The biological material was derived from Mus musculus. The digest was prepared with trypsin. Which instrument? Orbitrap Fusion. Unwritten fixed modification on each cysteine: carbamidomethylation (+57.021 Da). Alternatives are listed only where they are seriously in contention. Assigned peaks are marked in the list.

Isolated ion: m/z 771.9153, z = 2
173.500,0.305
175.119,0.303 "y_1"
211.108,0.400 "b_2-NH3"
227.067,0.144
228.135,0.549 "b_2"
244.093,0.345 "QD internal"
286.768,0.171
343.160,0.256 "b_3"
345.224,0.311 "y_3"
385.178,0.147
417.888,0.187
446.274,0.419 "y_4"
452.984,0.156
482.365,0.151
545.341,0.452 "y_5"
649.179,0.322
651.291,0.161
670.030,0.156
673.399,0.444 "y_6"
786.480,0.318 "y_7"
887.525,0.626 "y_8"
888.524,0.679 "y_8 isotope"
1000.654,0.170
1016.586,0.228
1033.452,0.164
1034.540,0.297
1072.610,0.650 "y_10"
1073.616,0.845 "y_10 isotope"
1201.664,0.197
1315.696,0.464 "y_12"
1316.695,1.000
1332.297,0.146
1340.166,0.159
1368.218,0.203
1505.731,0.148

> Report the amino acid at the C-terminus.
R = arginine.

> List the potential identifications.
VQDQGQTLQVTGLR (0.99)